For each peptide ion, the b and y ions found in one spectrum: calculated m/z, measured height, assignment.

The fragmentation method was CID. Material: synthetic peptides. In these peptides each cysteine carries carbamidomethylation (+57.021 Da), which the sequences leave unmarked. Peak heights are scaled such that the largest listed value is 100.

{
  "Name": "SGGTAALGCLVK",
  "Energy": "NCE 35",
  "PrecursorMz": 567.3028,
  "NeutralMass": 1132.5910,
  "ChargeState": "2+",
  "x": [202.08,246.18,303.13,345.20,359.27,374.17,380.72,416.24,445.20,466.77,495.28,519.30,523.79,558.29,576.32,615.31,689.40,760.44,775.34,831.48,888.42,932.52,987.49,989.54],
  "y": [1,9,7,1,7,11,3,2,19,5,11,18,7,100,88,10,65,60,5,33,12,3,40,3],
  "annotation": ["b3","y2","b4","y6 2+","y3","b5","y7 2+","y8 2+","b6","y9 2+","y10 2+","y4","y11 2+","b7","y5","b8","y6","y7","b9","y8","b10","y9","b11","y10"]
}

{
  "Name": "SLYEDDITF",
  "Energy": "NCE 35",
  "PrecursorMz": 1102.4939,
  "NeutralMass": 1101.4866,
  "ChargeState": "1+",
  "x": [364.19,493.23,608.26,610.27,723.28,739.31,836.37,902.38,937.41],
  "y": [2,4,11,2,25,4,100,12,71],
  "annotation": ["b3","b4","b5","y5","b6","y6","b7","y7","b8"]
}

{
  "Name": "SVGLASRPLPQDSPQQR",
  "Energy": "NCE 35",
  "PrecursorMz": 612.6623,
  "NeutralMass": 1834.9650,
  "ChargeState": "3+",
  "x": [187.11,244.13,357.21,428.25,441.26,478.23,528.29,553.82,583.30,654.85,661.35,671.38,704.87,730.35,740.39,796.93,825.44,881.52,955.46],
  "y": [3,4,5,4,2,12,3,2,7,3,5,3,29,3,58,6,100,6,1],
  "annotation": ["b2","b3","b4","b5","b9 2+","y8 2+","y4","b11 2+","y10 2+","b13 2+","y11 2+","b7","y12 2+","y6","y13 2+","y14 2+","y15 2+","b9","y8"]
}

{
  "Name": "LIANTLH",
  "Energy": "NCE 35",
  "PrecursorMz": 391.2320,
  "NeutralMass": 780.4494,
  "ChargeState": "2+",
  "x": [227.18,298.21,370.21,484.25,555.29,668.37],
  "y": [34,3,2,7,100,3],
  "annotation": ["b2","b3","y3","y4","y5","y6"]
}

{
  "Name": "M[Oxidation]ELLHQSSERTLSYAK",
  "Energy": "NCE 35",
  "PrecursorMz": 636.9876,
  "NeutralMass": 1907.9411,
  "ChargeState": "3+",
  "x": [277.09,381.21,390.17,419.74,468.25,503.25,527.78,536.24,571.30,581.33,614.29,640.31,664.82,682.38,703.85,721.36,760.40,764.87,768.37,816.94,838.48,846.41,855.40,881.93,1141.58],
  "y": [9,4,25,5,4,4,5,4,12,4,11,2,2,4,100,5,89,12,5,81,4,12,2,51,2],
  "annotation": ["b2","y3","b3","y7 2+","y4","b4","y9 2+","b9 2+","y10 2+","y5","b10 2+","b5","b11 2+","y6","y12 2+","b12 2+","y13 2+","b13 2+","b6","y14 2+","y7","b14 2+","b7","b15 2+","y10"]
}

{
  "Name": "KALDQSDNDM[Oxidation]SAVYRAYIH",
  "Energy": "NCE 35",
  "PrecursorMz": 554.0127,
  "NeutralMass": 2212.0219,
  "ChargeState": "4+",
  "x": [278.66,313.22,322.17,379.69,409.54,411.72,428.25,436.71,447.88,461.25,485.89,494.22,496.77,503.26,524.24,540.29,567.74,595.93,611.26,613.80,634.28,643.34,671.32,671.97,696.31,728.34,758.37,777.84,785.85,829.37,872.41],
  "y": [10,30,5,20,20,15,35,15,50,45,60,35,40,10,30,60,10,10,5,90,15,15,80,25,10,100,25,25,35,25,10],
  "annotation": ["b5 2+","b3","b6 2+","b7 2+","y10 3+","y6 2+","b4","b8 2+","y11 3+","y7 2+","y12 3+","b9 2+","y8 2+","y4","y13 3+","y9 2+","b10 2+","y15 3+","b11 2+","y10 2+","y16 3+","b6","y11 2+","y17 3+","b13 2+","y12 2+","b7","b14 2+","y13 2+","y14 2+","b8"]
}